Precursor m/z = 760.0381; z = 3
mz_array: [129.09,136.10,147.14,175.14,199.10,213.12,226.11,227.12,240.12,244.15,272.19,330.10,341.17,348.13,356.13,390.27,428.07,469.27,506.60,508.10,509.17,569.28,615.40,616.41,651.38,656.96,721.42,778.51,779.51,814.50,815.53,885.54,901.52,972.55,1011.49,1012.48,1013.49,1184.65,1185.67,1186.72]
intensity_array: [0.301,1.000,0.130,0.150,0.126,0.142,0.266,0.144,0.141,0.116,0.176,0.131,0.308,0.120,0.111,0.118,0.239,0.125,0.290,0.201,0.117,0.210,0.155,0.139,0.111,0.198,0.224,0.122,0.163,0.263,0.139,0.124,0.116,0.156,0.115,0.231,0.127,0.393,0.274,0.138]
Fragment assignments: none
Proposed peptides: none found

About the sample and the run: Organism(s): Mus musculus. Instrument used: Orbitrap Fusion Lumos. The fragment scans are low resolution (about ±0.5 m/z).